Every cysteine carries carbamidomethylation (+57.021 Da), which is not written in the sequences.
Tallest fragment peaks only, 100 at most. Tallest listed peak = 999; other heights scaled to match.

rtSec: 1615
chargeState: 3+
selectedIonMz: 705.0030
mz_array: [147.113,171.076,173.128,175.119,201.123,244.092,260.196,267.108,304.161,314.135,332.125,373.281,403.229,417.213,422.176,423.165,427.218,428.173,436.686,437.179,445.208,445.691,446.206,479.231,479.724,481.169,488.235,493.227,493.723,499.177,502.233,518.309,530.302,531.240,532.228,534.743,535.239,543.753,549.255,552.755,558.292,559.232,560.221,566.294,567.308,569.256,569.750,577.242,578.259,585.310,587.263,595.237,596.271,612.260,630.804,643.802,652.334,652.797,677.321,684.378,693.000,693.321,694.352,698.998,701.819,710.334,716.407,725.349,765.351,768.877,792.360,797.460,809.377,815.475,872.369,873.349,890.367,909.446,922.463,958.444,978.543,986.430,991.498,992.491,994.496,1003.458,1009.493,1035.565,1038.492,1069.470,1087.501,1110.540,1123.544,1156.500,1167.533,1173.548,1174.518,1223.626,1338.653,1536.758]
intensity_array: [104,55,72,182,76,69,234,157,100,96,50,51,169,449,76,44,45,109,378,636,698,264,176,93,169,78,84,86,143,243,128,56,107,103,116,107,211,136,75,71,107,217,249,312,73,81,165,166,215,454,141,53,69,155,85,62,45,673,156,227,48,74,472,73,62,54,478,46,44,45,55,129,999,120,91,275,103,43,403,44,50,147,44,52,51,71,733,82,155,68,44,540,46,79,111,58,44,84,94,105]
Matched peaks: 175.119 is y1+ | 304.161 is y2+ | 403.229 is y3+ | 566.294 is y4+ | 694.352 is y5+ | 809.377 is y6+ | 922.463 is y7+ | 1009.493 is y8+ | 1110.540 is y9+ | 1223.626 is y10+ | 1338.653 is y11+ | 1536.758 is y13+ | 768.877 is y13++ | 577.242 is b5+ | 890.367 is b8+ | 445.691 is b8++ | 1003.458 is b9+ | 502.233 is b9++ | 552.755 is b10++ | 596.271 is b11++ | 710.334 is b13++ | 677.321 is y5-NH3+ | 422.176 is b4-H2O+ | 423.165 is b4-NH3+ | 559.232 is b5-H2O+ | 560.221 is b5-NH3+ | 872.369 is b8-H2O+ | 873.349 is b8-NH3+ | 436.686 is b8-H2O++ | 437.179 is b8-NH3++ | 986.430 is b9-NH3+ | 493.227 is b9-H2O++ | 493.723 is b9-NH3++ | 543.753 is b10-H2O++ | 1174.518 is b11-NH3+ | 587.263 is b11-H2O++ | 701.819 is b13-NH3++ | 765.351 is b14-H2O++ | 549.255 is a5+ | 698.998 is prec-H2O+++ | 173.128 is int(SL-CO) | 201.123 is int(SL) | 244.092 is int(DQ) | 314.135 is int(PTD) | 427.218 is int(PTDI)
Candidate peptides:
1. QSSHHPTDITSLDQYVER - 0.99
Mass error: -0.0 ppm
Order not fixed by the main ion series: Q1-H5, P6-T7

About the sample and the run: The material is from Homo sapiens. Sample conditions: run type: fraction series; strain: Hep3B; material: cells; health: hepatocellular carcinoma; method: Q Exactive, data-dependent LC-MS/MS; fraction: fraction 1. Fragmentation was done with HCD.